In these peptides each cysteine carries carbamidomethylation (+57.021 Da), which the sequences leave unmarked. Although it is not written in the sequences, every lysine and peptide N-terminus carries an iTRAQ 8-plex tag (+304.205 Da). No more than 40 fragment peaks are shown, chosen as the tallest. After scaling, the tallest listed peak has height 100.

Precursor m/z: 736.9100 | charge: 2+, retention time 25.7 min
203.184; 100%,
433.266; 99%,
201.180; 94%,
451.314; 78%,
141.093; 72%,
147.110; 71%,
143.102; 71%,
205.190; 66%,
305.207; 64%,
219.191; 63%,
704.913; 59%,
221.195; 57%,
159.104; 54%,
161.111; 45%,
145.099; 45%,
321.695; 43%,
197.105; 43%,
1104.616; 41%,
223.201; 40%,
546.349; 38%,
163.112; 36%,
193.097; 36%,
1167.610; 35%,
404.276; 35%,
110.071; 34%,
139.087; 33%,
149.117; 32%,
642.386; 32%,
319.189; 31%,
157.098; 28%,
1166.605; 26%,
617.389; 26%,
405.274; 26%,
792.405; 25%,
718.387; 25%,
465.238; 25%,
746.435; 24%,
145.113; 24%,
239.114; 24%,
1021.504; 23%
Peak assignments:
cleaved tag	305.207
a1+	405.274
b1+	433.266
y1+	451.314
b2+	546.349
b3+	617.389
p-CH4SO++	704.913
b4+	746.435
Ranking:
- QLAEM[Oxidation]EK: 0.98
Formula: C49[13C]14H109N15[15N]2O20S
Monoisotopic mass: 1471.8166 Da
Intensity explained: 23%
Backbone bonds with an ion: 5 of 6
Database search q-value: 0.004
Measured neutral mass: 1471.805 Da
Order taken from the database: M5-E6

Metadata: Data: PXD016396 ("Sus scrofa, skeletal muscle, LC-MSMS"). Sample source (organism): Sus scrofa domesticus. Muscle lysed in SDS/urea buffer with PMSF, reduced with TCEP, alkylated with iodoacetamide, trypsin digested, iTRAQ 8-plex labelled, pooled and fractionated; nano-LC-MS/MS on an Orbitrap instrument. The sample was digested using trypsin. Peptides were fragmented with HCD and the spectra were recorded on Orbitrap Fusion.